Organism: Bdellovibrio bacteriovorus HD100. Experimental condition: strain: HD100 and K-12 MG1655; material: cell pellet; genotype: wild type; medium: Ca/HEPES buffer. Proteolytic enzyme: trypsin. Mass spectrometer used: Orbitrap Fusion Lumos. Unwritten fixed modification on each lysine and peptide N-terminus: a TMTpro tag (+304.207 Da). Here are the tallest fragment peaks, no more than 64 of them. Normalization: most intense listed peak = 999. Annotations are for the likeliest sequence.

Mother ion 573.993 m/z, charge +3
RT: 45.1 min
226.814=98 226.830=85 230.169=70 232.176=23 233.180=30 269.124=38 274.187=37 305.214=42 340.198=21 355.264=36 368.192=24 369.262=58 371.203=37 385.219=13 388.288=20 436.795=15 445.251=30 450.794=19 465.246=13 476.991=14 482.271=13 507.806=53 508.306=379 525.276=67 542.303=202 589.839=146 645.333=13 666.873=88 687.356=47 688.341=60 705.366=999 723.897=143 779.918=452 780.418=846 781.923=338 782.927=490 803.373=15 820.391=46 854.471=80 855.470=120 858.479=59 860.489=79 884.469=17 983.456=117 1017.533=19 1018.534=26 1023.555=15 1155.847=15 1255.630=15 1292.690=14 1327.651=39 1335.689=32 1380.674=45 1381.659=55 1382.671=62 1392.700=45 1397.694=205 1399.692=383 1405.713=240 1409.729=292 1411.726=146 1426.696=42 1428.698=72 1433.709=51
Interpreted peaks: {"269.124": "int(PGN)", "274.187": "y2", "305.214": "whole tag", "368.192": "int(PGNV)", "369.262": "b1++", "371.203": "y3-NH3", "445.251": "y4", "450.794": "b2++", "508.306": "b3++", "525.276": "y5-NH3", "542.303": "y5", "589.839": "b4++", "666.873": "b6++", "688.341": "y6-NH3", "705.366": "y6", "723.897": "b7++", "803.373": "y7-NH3", "820.391": "y7", "860.489": "parent++", "983.456": "y8"}
Suggested sequence: KYDYPGNVR
Confidence: 99%
PTMs: only the fixed ones | Bond coverage: 7 of 8 | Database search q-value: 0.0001 | Source protein: Regulator protein pilR (pilR, Q6MMW0) | Protein positions: 353-361 | Taxon: Bdellovibrio bacteriovorus | Neutral mass: 1718.957 Da | Order taken from the database: V8-R9